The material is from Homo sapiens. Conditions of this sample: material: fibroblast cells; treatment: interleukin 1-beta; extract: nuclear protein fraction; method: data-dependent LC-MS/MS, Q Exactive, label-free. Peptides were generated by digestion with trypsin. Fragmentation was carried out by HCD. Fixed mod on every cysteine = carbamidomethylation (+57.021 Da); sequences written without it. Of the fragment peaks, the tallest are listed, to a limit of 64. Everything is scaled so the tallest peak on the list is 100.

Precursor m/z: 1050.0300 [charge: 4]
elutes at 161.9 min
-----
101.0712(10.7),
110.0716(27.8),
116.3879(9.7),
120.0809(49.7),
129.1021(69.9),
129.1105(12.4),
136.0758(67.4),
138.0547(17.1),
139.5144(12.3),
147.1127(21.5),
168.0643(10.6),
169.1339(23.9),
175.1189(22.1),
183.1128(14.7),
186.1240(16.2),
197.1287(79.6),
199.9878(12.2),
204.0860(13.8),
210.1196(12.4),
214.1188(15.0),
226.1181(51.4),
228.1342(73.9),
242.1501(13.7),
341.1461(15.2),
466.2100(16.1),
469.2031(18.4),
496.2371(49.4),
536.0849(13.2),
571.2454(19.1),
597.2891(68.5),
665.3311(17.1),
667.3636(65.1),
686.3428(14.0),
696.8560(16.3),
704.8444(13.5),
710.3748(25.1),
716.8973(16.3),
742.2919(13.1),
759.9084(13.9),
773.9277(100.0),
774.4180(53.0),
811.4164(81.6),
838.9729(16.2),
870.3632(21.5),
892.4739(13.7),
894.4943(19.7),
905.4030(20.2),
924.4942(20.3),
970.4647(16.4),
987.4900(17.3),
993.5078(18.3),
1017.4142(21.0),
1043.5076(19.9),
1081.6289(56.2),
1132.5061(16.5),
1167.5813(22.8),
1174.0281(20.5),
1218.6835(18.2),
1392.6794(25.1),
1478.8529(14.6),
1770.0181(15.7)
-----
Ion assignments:
ion	m/z
y1	147.11
y4	496.24
y5	597.29
y6	710.37
y7	811.42
y8	924.49
y10	1167.58
y12	1392.68
y12 2+	696.86
b3	228.13
b10	1081.63
b11	1218.68
b12 2+	667.36
b13 2+	716.90
b14 2+	773.93
b16 2+	894.49
y1-H2O	129.10
b3-H2O	210.12
a2	101.07
int. VN-CO	186.12
int. VN	214.12
int. QP	226.12
int. QI	242.15
int. PQD	341.15
int. QPQD	469.20
imm(H)	110.07
imm(F)	120.08
imm(Y)	136.08
Likeliest peptide: GAVITQIRLEHDVNIQFPDKDDGNQPQDQITITGYEK picked at isotope +1
Conf.: very likely
PTMs: none | Elemental formula: C182H287N51O63 | Intensity explained: 62% | Protein: Vigilin (HDLBP, Q00341) | Position in protein: 1072-1108 | Organism: Homo sapiens | Observed mass: 4196.091 Da (M+1 peak) | Residues whose order the peaks leave open: G1-V3, I4-E10, I15-Q16, F17-Q25, P26-Q27, D28-Q29, G34-E36